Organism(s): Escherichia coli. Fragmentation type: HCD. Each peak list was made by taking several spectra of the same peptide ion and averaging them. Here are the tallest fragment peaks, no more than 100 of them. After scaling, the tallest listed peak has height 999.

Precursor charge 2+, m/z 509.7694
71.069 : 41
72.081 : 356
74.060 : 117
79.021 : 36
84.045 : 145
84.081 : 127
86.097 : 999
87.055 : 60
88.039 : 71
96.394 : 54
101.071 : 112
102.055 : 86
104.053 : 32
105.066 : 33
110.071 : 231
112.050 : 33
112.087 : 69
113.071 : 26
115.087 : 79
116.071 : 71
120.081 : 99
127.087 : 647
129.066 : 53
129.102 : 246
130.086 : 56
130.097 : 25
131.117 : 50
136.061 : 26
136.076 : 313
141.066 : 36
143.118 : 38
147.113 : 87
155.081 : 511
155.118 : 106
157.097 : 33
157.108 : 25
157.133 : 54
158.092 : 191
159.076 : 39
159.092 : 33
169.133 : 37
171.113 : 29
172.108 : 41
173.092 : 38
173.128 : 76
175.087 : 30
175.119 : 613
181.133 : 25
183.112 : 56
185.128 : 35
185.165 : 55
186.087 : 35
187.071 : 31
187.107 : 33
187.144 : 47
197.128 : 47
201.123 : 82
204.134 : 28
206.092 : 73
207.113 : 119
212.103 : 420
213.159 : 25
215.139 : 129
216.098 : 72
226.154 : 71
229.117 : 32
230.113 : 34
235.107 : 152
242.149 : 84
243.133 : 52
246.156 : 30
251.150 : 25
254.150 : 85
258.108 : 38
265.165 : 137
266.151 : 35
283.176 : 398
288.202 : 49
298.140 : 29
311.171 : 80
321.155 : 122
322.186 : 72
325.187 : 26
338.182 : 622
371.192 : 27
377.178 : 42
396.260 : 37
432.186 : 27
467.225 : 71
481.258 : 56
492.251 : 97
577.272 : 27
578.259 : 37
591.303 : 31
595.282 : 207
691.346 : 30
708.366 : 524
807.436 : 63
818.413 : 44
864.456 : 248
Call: GPGVLQEYR
Confidence: 0.99
Elemental formula: C45H71N13O14 | Monoisotopic mass: 1017.5243 Da | Cleavages seen: 8 of 8 | Protein: Formate hydrogenlyase subunit 4 (hycD, P16430) | Location: 36-44 | Residues whose order the peaks leave open: none
Labelled peaks: y1 +R 175.119; y2 +Y 338.182; y3 +E 467.225; y4 +Q 595.282; y5 +L 708.366; y6 +V 807.436; y7 +G 864.456; y8^2+ +P 481.258; b2 +GP 155.081; b3 +G 212.103; b4 +V 311.171; y1-H2O 157.108; y1-NH3 158.092; y2-NH3 321.155; y4-H2O 577.272; y4-NH3 578.259; y5-NH3 691.346; a2 127.087; a4 283.176; int. GV-CO 129.102; int. GV 157.097; int. VL-CO 185.165; int. VL 213.159; int. QE-CO 230.113; int. LQ 242.149; int. PGV 254.150; int. QE 258.108; int. LQE 371.192; immonium V 72.081; immonium E-H2O 84.045; immonium L/I 86.097; immonium Q 101.071; immonium E 102.055; immonium R-NH3 112.087; immonium Y 136.076